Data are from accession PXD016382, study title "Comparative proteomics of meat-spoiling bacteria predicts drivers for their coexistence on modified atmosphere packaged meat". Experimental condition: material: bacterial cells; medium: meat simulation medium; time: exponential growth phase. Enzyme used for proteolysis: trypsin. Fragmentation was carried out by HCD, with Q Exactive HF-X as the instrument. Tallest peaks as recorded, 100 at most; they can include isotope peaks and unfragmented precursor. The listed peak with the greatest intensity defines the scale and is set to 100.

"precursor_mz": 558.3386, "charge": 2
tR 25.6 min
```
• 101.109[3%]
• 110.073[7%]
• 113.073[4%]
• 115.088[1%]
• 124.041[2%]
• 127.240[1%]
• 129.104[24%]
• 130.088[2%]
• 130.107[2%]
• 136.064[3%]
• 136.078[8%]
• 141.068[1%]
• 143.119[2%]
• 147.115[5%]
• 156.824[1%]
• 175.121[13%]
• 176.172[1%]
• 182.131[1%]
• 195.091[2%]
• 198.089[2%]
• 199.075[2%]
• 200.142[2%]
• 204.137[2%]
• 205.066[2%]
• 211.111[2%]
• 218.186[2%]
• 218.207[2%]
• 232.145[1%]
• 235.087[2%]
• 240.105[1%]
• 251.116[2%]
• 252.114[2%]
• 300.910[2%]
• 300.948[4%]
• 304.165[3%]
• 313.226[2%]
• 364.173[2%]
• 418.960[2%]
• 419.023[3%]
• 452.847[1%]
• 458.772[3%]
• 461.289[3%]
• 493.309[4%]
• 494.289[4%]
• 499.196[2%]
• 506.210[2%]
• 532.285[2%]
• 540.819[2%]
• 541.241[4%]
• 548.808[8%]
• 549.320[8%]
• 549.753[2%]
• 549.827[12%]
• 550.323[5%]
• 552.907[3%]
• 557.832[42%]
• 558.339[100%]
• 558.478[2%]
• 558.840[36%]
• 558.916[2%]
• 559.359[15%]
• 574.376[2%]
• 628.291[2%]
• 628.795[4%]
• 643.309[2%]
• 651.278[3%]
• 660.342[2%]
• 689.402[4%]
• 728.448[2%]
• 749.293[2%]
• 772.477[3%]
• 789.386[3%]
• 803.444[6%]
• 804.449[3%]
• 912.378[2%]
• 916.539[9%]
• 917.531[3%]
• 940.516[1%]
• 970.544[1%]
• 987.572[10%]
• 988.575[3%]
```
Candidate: KALNDLTGKR (very high, 99%)
Chemical formula: C47H86N16O15 | Precursor error: +15.0 ppm | Matched intensity: 48% | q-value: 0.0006 | Source protein: Small ribosomal subunit protein uS3 (rpsC, A0A1D2KUI7)
Interpreted peaks:
| m/z | ion |
|---|---|
| 101.11 | a1 |
| 175.12 | y1 |
| 182.13 | b2-18 |
| 200.14 | b2 |
| 313.23 | b3 |
| 458.77 | y8^2 |
| 461.29 | y4 |
| 494.29 | y9^2 |
| 549.83 | parent-17^2 |
| 558.34 | parent^2 |
| 558.84 | parent^2 isotope |
| 574.38 | y5 |
| 689.40 | y6 |
| 803.44 | y7 |
| 804.45 | y7 isotope |
| 916.54 | y8 |
| 970.54 | y9-17 |
| 987.57 | y9 |
| 988.58 | y9 isotope |